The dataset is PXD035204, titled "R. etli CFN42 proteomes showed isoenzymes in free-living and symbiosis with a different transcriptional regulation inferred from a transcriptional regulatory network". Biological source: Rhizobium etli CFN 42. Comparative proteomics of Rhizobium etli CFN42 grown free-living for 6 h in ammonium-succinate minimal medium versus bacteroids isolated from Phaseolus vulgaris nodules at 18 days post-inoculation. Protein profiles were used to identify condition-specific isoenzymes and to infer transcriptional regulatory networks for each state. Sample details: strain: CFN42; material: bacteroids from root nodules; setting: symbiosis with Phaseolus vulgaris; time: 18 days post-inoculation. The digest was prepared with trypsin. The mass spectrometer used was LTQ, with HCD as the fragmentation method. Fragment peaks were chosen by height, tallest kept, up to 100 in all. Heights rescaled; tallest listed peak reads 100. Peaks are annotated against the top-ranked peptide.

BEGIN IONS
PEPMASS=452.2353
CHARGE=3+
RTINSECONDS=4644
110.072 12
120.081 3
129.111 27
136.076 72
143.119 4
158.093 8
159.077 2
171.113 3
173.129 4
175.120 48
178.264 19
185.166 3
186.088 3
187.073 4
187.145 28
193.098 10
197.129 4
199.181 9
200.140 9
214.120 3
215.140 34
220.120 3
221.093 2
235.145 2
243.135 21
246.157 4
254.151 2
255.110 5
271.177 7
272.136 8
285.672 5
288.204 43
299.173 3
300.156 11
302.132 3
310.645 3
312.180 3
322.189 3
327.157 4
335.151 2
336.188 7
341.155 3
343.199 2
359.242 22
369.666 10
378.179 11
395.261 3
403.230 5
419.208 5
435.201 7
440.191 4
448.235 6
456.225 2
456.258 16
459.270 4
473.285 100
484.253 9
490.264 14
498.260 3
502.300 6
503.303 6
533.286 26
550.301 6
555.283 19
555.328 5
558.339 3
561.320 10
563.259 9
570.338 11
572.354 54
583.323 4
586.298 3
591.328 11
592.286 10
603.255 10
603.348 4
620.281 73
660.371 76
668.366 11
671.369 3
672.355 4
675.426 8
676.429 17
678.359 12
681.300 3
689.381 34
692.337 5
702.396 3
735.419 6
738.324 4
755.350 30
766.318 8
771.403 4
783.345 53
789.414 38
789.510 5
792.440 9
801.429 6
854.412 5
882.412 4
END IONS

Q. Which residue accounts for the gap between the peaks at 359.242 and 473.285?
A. A difference of 114.043 is observed; it matches asparagine (N), residue mass 114.043.

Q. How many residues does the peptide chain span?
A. Number of residues: 11.

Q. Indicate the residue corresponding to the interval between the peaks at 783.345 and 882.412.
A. The interval measures 99.067 and matches valine (V), residue mass 99.068.

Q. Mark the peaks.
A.
y1 +R	175.120
y2 +L	288.204
y3 +A	359.242
y4 +N	473.285
y5 +V	572.354
y6 +Y	735.419
y7 +G	792.440
b2 +DR	272.136
b3 +Y	435.201
b4 +Q	563.259
b5 +G	620.281
b5++	310.645
b6 +Y	783.345
b7 +V	882.412
y1-NH3	158.093
y2-NH3	271.177
y4-NH3	456.258
y5-NH3	555.328
b2-NH3	255.110
b5-NH3	603.255
b5-NH3++	302.132
b6-NH3	766.318
a5	592.286
a6	755.350
QG internal	186.088
GY-CO internal	193.098
VN internal	214.120
GY internal	221.093
NAL internal	299.173
RYQ internal	448.235
immonium Y	136.076

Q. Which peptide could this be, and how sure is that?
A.
#1 DRYQGYVNALR, probability 99%

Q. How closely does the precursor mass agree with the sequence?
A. The calculated m/z is 452.2336, so the error is +3.8 ppm.

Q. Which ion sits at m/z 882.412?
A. m/z 882.412, ion b7, the first 7 residues (DRYQGYV), charge 1+.

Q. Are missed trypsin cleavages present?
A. The count is 1, after R2.